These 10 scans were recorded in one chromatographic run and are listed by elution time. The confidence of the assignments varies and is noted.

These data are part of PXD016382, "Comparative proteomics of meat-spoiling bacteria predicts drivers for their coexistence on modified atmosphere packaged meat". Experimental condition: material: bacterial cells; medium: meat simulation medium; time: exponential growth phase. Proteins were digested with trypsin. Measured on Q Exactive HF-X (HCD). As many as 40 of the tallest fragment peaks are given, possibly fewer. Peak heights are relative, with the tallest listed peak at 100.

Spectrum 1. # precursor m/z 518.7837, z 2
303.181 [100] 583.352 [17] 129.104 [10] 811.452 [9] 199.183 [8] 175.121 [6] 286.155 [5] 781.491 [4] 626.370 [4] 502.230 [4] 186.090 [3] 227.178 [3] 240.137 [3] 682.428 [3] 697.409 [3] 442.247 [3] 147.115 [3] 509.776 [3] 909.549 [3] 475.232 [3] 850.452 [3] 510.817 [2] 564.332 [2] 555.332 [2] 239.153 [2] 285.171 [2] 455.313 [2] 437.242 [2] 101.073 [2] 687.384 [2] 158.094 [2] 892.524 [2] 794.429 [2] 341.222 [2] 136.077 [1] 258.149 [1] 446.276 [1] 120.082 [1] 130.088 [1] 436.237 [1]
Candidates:
#1 EETIKFNR, 90%
Calculated mass: 1035.5349 Da
Mass error: +17.3 ppm
Assigned peaks:
303.181 [100] [unknown] 583.352 [17] [unknown] 129.104 [10] [unknown] 811.452 [9] [unknown] 199.183 [8] [unknown] 175.121 [6] [y1] 286.155 [5] [unknown] 781.491 [4] [unknown] 626.370 [4] [unknown] 502.230 [4] [unknown] 186.090 [3] [unknown] 227.178 [3] [unknown] 240.137 [3] [unknown] 682.428 [3] [unknown] 697.409 [3] [unknown] 442.247 [3] [unknown] 147.115 [3] [unknown] 509.776 [3] [prec-H2O++] 909.549 [3] [unknown] 475.232 [3] [unknown] 850.452 [3] [unknown] 510.817 [2] [unknown] 564.332 [2] [y4] 555.332 [2] [unknown] 239.153 [2] [unknown] 285.171 [2] [unknown] 455.313 [2] [unknown] 437.242 [2] [unknown] 101.073 [2] [unknown] 687.384 [2] [unknown] 158.094 [2] [y1-NH3] 892.524 [2] [unknown] 794.429 [2] [unknown] 341.222 [2] [unknown] 136.077 [1] [unknown] 258.149 [1] [unknown] 446.276 [1] [unknown] 120.082 [1] [Imm-F] 130.088 [1] [unknown] 436.237 [1] [y3]

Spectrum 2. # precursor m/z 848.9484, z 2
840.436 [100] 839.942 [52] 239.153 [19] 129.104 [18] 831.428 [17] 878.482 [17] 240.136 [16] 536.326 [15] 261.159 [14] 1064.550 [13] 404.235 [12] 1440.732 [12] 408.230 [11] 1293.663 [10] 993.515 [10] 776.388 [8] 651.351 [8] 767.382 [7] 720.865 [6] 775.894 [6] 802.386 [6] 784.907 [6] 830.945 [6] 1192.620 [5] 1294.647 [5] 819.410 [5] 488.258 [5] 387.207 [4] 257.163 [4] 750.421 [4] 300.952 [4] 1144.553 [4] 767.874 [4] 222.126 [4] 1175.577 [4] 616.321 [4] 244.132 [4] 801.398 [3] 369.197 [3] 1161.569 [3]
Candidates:
#1 QKFTQADGAVDKFNK, 99%
Calculated mass: 1695.8580 Da
Mass error: +14.3 ppm
Assigned peaks:
840.436 [100] [prec-NH3++] 839.942 [52] [prec-H2O++] 239.153 [19] [b2-H2O] 129.104 [18] [y1-H2O] 831.428 [17] [unknown] 878.482 [17] [y8] 240.136 [16] [b2-NH3] 536.326 [15] [y4] 261.159 [14] [y2] 1064.550 [13] [y10] 404.235 [12] [b3] 1440.732 [12] [y13] 408.230 [11] [y3] 1293.663 [10] [y12] 993.515 [10] [y9] 776.388 [8] [unknown] 651.351 [8] [y5] 767.382 [7] [b14-NH3++] 720.865 [6] [y13++] 775.894 [6] [b14++] 802.386 [6] [b7-NH3] 784.907 [6] [y14++] 830.945 [6] [unknown] 1192.620 [5] [y11] 1294.647 [5] [unknown] 819.410 [5] [b7] 488.258 [5] [b4-NH3] 387.207 [4] [b3-NH3] 257.163 [4] [b2] 750.421 [4] [y6] 300.952 [4] [unknown] 1144.553 [4] [b11-NH3] 767.874 [4] [unknown] 222.126 [4] [unknown] 1175.577 [4] [y11-NH3] 616.321 [4] [b5-NH3] 244.132 [4] [y2-NH3] 801.398 [3] [b7-H2O] 369.197 [3] [unknown] 1161.569 [3] [b11]

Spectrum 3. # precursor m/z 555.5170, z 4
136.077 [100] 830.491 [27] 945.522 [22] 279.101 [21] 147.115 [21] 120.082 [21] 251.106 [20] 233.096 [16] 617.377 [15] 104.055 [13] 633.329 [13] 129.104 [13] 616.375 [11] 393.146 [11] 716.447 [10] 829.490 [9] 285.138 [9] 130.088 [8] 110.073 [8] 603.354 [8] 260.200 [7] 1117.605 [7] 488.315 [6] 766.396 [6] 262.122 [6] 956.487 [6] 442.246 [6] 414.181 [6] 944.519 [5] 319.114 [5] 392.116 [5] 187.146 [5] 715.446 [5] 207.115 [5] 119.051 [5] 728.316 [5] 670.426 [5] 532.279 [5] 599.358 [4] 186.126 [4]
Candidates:
#1 FNYEAVHHNMETITENAAK, 60%
#2 another sequence or form, 40%
Assigned peaks:
136.077 [100] [Imm-Y] 830.491 [27] [unknown] 945.522 [22] [unknown] 279.101 [21] [unknown] 147.115 [21] [y1] 120.082 [21] [Imm-F] 251.106 [20] [unknown] 233.096 [16] [unknown] 617.377 [15] [unknown] 104.055 [13] [Imm-M] 633.329 [13] [y6] 129.104 [13] [y1-H2O] 616.375 [11] [unknown] 393.146 [11] [unknown] 716.447 [10] [unknown] 829.490 [9] [unknown] 285.138 [9] [unknown] 130.088 [8] [y1-NH3] 110.073 [8] [Imm-H] 603.354 [8] [unknown] 260.200 [7] [unknown] 1117.605 [7] [unknown] 488.315 [6] [unknown] 766.396 [6] [unknown] 262.122 [6] [b2] 956.487 [6] [unknown] 442.246 [6] [unknown] 414.181 [6] [unknown] 944.519 [5] [unknown] 319.114 [5] [unknown] 392.116 [5] [unknown] 187.146 [5] [unknown] 715.446 [5] [unknown] 207.115 [5] [unknown] 119.051 [5] [unknown] 728.316 [5] [b12-H2O++] 670.426 [5] [unknown] 532.279 [5] [y5] 599.358 [4] [unknown] 186.126 [4] [unknown]

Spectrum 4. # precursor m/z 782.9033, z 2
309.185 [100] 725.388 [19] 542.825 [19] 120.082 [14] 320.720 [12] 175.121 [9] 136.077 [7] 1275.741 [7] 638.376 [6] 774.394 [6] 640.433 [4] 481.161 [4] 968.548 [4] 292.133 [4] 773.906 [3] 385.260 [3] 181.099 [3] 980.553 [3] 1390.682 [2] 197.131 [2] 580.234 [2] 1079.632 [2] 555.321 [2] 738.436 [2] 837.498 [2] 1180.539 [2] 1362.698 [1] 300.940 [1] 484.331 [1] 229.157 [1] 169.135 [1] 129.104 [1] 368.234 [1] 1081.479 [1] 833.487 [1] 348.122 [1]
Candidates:
#1 DSYDVMVDRVPIR, 99%
Calculated mass: 1563.7715 Da
Mass error: +13.1 ppm
Species: Leuconostoc gelidum
Assigned peaks:
309.185 [100] [unknown] 725.388 [19] [y12++] 542.825 [19] [y9++] 120.082 [14] [unknown] 320.720 [12] [unknown] 175.121 [9] [y1] 136.077 [7] [Imm-Y] 1275.741 [7] [unknown] 638.376 [6] [unknown] 774.394 [6] [prec-NH3++] 640.433 [4] [y5] 481.161 [4] [b4] 968.548 [4] [y8-NH3] 292.133 [4] [unknown] 773.906 [3] [prec-H2O++] 385.260 [3] [y3] 181.099 [3] [unknown] 980.553 [3] [unknown] 1390.682 [2] [b12] 197.131 [2] [unknown] 580.234 [2] [b5] 1079.632 [2] [unknown] 555.321 [2] [unknown] 738.436 [2] [y6-NH3] 837.498 [2] [y7-NH3] 1180.539 [2] [b10] 1362.698 [1] [unknown] 300.940 [1] [unknown] 484.331 [1] [y4] 229.157 [1] [unknown] 169.135 [1] [unknown] 129.104 [1] [unknown] 368.234 [1] [y3-NH3] 1081.479 [1] [b9] 833.487 [1] [unknown] 348.122 [1] [b3-H2O]

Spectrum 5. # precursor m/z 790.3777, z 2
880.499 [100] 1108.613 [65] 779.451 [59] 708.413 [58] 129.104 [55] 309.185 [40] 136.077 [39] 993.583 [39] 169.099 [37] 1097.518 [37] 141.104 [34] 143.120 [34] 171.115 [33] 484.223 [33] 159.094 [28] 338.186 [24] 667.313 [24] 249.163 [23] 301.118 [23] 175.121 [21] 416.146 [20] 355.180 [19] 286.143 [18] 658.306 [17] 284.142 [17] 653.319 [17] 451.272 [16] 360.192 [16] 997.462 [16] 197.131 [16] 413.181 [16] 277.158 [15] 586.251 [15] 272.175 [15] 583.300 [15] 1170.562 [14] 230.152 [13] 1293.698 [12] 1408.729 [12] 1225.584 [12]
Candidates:
#1 APWEVNDETKYID, 99%
Calculated mass: 1578.7202 Da
Mass error: +13.1 ppm
Assigned peaks:
880.499 [100] [unknown] 1108.613 [65] [unknown] 779.451 [59] [unknown] 708.413 [58] [unknown] 129.104 [55] [unknown] 309.185 [40] [unknown] 136.077 [39] [Imm-Y] 993.583 [39] [unknown] 169.099 [37] [b2] 1097.518 [37] [unknown] 141.104 [34] [a2] 143.120 [34] [unknown] 171.115 [33] [unknown] 484.223 [33] [b4] 159.094 [28] [Imm-W] 338.186 [24] [unknown] 667.313 [24] [b11++] 249.163 [23] [unknown] 301.118 [23] [unknown] 175.121 [21] [unknown] 416.146 [20] [unknown] 355.180 [19] [b3] 286.143 [18] [unknown] 658.306 [17] [b11-H2O++] 284.142 [17] [unknown] 653.319 [17] [unknown] 451.272 [16] [unknown] 360.192 [16] [unknown] 997.462 [16] [y8] 197.131 [16] [unknown] 413.181 [16] [unknown] 277.158 [15] [unknown] 586.251 [15] [unknown] 272.175 [15] [unknown] 583.300 [15] [b5] 1170.562 [14] [b10] 230.152 [13] [unknown] 1293.698 [12] [unknown] 1408.729 [12] [unknown] 1225.584 [12] [y10]
Likely co-fragmented peptide: VADGQDLTAGSIIYR (2+, m/z 789.92): b2 171.115 | y1 175.121 | b3 286.143 | y2 338.186 | y3 451.272 | b6 586.251 | y6 708.413 | y7 779.451 | y8 880.499 | y9 993.583 | y10 1108.613 | y12 1293.698 | y13 1408.729

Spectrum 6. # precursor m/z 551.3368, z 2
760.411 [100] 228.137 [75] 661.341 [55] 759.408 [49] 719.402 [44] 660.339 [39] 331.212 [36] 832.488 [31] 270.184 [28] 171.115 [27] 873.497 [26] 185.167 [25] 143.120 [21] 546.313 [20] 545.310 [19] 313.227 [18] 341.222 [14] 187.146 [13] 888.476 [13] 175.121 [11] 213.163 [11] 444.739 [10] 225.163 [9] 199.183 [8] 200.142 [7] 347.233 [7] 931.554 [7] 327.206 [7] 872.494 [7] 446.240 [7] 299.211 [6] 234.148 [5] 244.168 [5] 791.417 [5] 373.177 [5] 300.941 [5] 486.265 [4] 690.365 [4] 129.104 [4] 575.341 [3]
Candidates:
#1 GLVIGSEVLSK, 99%
Calculated mass: 1100.6441 Da
Mass error: +13.5 ppm
Assigned peaks:
760.411 [100] [unknown] 228.137 [75] [unknown] 661.341 [55] [unknown] 759.408 [49] [unknown] 719.402 [44] [y7] 660.339 [39] [unknown] 331.212 [36] [unknown] 832.488 [31] [y8] 270.184 [28] [b3] 171.115 [27] [b2] 873.497 [26] [unknown] 185.167 [25] [unknown] 143.120 [21] [a2] 546.313 [20] [unknown] 545.310 [19] [unknown] 313.227 [18] [unknown] 341.222 [14] [unknown] 187.146 [13] [unknown] 888.476 [13] [unknown] 175.121 [11] [unknown] 213.163 [11] [unknown] 444.739 [10] [unknown] 225.163 [9] [unknown] 199.183 [8] [unknown] 200.142 [7] [unknown] 347.233 [7] [y3] 931.554 [7] [y9] 327.206 [7] [unknown] 872.494 [7] [unknown] 446.240 [7] [unknown] 299.211 [6] [unknown] 234.148 [5] [y2] 244.168 [5] [unknown] 791.417 [5] [unknown] 373.177 [5] [int GSEV] 300.941 [5] [unknown] 486.265 [4] [unknown] 690.365 [4] [unknown] 129.104 [4] [y1-H2O] 575.341 [3] [y5]

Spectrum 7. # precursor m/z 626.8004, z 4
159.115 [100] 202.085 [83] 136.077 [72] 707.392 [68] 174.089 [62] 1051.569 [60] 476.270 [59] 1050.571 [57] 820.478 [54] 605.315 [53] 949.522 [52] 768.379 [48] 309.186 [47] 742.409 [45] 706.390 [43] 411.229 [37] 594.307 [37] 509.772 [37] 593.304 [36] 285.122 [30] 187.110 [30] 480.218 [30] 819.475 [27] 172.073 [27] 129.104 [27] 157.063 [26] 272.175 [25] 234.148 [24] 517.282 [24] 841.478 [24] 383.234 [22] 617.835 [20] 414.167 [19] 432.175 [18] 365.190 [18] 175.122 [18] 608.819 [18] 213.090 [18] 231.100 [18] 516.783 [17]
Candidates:
#1 SVGNVMGNFHPHGDSSIYEAMVR, 60%
#2 another sequence or form, 40%
Assigned peaks:
159.115 [100] [a2] 202.085 [83] [unknown] 136.077 [72] [Imm-Y] 707.392 [68] [unknown] 174.089 [62] [unknown] 1051.569 [60] [unknown] 476.270 [59] [y4] 1050.571 [57] [unknown] 820.478 [54] [unknown] 605.315 [53] [y5] 949.522 [52] [unknown] 768.379 [48] [y6] 309.186 [47] [unknown] 742.409 [45] [unknown] 706.390 [43] [unknown] 411.229 [37] [unknown] 594.307 [37] [unknown] 509.772 [37] [unknown] 593.304 [36] [unknown] 285.122 [30] [unknown] 187.110 [30] [b2] 480.218 [30] [unknown] 819.475 [27] [unknown] 172.073 [27] [unknown] 129.104 [27] [unknown] 157.063 [26] [unknown] 272.175 [25] [unknown] 234.148 [24] [unknown] 517.282 [24] [unknown] 841.478 [24] [unknown] 383.234 [22] [unknown] 617.835 [20] [unknown] 414.167 [19] [unknown] 432.175 [18] [unknown] 365.190 [18] [unknown] 175.122 [18] [y1] 608.819 [18] [unknown] 213.090 [18] [unknown] 231.100 [18] [unknown] 516.783 [17] [unknown]
Likely co-fragmented peptide: NSTEIILDMSK (2+, m/z 625.82): b2 202.085 | y2 234.148 | y3 365.190 | b4 432.175 | y4 480.218 | y5 593.304 | y6 706.390 | y7 819.475

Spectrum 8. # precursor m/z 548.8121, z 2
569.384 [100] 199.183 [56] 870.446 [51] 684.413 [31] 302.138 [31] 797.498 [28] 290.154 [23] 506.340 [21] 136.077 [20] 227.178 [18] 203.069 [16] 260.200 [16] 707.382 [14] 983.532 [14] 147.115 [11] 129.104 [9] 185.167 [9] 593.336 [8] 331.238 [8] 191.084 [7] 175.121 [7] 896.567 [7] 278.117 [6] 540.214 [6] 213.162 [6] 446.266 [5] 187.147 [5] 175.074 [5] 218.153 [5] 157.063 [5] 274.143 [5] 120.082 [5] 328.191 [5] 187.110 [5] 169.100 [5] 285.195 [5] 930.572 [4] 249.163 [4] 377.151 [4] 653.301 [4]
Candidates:
#1 ILYNFDLAK, 99%
Calculated mass: 1095.5964 Da
Mass error: +12.0 ppm
Species: Leuconostoc gelidum
Assigned peaks:
569.384 [100] [unknown] 199.183 [56] [a2] 870.446 [51] [y7] 684.413 [31] [unknown] 302.138 [31] [unknown] 797.498 [28] [unknown] 290.154 [23] [unknown] 506.340 [21] [unknown] 136.077 [20] [Imm-Y] 227.178 [18] [b2] 203.069 [16] [unknown] 260.200 [16] [unknown] 707.382 [14] [y6] 983.532 [14] [y8] 147.115 [11] [y1] 129.104 [9] [y1-H2O] 185.167 [9] [unknown] 593.336 [8] [y5] 331.238 [8] [y3] 191.084 [7] [unknown] 175.121 [7] [unknown] 896.567 [7] [unknown] 278.117 [6] [unknown] 540.214 [6] [int YNFD] 213.162 [6] [unknown] 446.266 [5] [y4] 187.147 [5] [unknown] 175.074 [5] [unknown] 218.153 [5] [y2] 157.063 [5] [unknown] 274.143 [5] [unknown] 120.082 [5] [Imm-F] 328.191 [5] [unknown] 187.110 [5] [unknown] 169.100 [5] [unknown] 285.195 [5] [unknown] 930.572 [4] [unknown] 249.163 [4] [unknown] 377.151 [4] [int NFD] 653.301 [4] [unknown]

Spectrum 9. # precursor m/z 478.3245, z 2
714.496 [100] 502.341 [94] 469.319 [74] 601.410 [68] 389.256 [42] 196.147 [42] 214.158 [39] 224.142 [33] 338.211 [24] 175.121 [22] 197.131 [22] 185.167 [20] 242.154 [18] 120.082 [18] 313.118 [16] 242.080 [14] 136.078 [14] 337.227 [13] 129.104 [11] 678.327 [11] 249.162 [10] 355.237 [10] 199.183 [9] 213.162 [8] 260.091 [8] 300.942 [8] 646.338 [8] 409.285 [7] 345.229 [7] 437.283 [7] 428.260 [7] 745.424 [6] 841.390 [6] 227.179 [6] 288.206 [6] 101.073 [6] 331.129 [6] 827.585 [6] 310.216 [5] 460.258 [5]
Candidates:
#1 QLLVITLR, 99%
Calculated mass: 954.6226 Da
Mass error: +12.4 ppm
Assigned peaks:
714.496 [100] [y6] 502.341 [94] [y4] 469.319 [74] [prec-H2O++] 601.410 [68] [y5] 389.256 [42] [y3] 196.147 [42] [unknown] 214.158 [39] [a2] 224.142 [33] [b2-H2O] 338.211 [24] [b3-NH3] 175.121 [22] [y1] 197.131 [22] [unknown] 185.167 [20] [int LV-CO] 242.154 [18] [b2] 120.082 [18] [unknown] 313.118 [16] [unknown] 242.080 [14] [unknown] 136.078 [14] [unknown] 337.227 [13] [b3-H2O] 129.104 [11] [unknown] 678.327 [11] [unknown] 249.162 [10] [unknown] 355.237 [10] [b3] 199.183 [9] [int LL-CO] 213.162 [8] [int LV] 260.091 [8] [unknown] 300.942 [8] [unknown] 646.338 [8] [unknown] 409.285 [7] [unknown] 345.229 [7] [unknown] 437.283 [7] [b4-NH3] 428.260 [7] [unknown] 745.424 [6] [unknown] 841.390 [6] [unknown] 227.179 [6] [int LL] 288.206 [6] [y2] 101.073 [6] [a1] 331.129 [6] [unknown] 827.585 [6] [y7] 310.216 [5] [unknown] 460.258 [5] [unknown]

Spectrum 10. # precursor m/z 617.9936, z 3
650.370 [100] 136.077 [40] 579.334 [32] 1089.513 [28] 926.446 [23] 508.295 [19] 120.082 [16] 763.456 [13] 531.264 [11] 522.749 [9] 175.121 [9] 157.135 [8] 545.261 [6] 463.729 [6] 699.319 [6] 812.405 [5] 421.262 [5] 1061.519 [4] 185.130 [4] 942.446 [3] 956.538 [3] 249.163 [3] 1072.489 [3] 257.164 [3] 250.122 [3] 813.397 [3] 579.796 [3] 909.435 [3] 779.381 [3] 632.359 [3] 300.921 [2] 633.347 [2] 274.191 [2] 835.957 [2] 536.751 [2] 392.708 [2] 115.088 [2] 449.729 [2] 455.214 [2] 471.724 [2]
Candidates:
#1 FGLDHEINYIAASFVR, 99%
Calculated mass: 1850.9315 Da
Mass error: +14.8 ppm
Species: Leuconostoc gelidum
Assigned peaks:
650.370 [100] [y6] 136.077 [40] [Imm-Y] 579.334 [32] [y5] 1089.513 [28] [b9] 926.446 [23] [b8] 508.295 [19] [y4] 120.082 [16] [Imm-F] 763.456 [13] [y7] 531.264 [11] [unknown] 522.749 [9] [unknown] 175.121 [9] [y1] 157.135 [8] [int IA-CO] 545.261 [6] [b9++] 463.729 [6] [b8++] 699.319 [6] [b6] 812.405 [5] [b7] 421.262 [5] [y3] 1061.519 [4] [a9] 185.130 [4] [int IA] 942.446 [3] [unknown] 956.538 [3] [unknown] 249.163 [3] [unknown] 1072.489 [3] [b9-NH3] 257.164 [3] [y2-NH3] 250.122 [3] [unknown] 813.397 [3] [unknown] 579.796 [3] [unknown] 909.435 [3] [unknown] 779.381 [3] [unknown] 632.359 [3] [y6-H2O] 300.921 [2] [unknown] 633.347 [2] [y6-NH3] 274.191 [2] [y2] 835.957 [2] [unknown] 536.751 [2] [b9-NH3++] 392.708 [2] [unknown] 115.088 [2] [unknown] 449.729 [2] [unknown] 455.214 [2] [b8-NH3++] 471.724 [2] [unknown]